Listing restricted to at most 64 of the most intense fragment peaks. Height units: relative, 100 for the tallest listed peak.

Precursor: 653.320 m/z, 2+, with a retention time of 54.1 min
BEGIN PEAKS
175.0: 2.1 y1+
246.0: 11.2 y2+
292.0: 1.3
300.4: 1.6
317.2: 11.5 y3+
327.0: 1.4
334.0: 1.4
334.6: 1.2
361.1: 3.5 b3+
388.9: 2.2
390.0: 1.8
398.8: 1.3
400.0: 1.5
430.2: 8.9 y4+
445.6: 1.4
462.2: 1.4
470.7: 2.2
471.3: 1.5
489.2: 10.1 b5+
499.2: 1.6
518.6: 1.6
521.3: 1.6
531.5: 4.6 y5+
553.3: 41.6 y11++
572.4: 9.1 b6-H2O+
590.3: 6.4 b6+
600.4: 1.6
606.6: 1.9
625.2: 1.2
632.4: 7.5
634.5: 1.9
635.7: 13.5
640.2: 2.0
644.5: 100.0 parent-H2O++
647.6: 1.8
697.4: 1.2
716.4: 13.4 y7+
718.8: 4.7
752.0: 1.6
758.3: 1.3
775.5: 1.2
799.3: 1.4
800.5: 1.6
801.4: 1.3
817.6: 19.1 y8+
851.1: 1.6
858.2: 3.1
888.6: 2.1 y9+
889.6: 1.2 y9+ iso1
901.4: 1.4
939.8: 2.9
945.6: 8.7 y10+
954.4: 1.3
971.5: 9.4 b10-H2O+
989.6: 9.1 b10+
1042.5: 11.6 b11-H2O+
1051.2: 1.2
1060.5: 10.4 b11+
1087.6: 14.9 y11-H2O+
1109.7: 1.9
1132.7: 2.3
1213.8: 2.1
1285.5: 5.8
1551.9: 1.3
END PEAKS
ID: SLC[Carbamidomethyl]GATANTIAAR (prob. 99%)
Calculated mass: 1304.6507 Da | Residues whose order the peaks leave open: S1-L2, A7-N8

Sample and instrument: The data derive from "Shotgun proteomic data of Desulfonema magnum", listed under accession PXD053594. The sample analysed here came from Desulfonema magnum str. Montpellier. Recorded for this sample: material: cells; medium: 4-hydroxybenzoate; extract: whole-cell lysate, in-solution tryptic digest (shotgun). The proteins had been digested by trypsin. Instrument | Bruker Daltonics amaZon series. Low-resolution MS/MS; allow 0.5 m/z on fragment masses.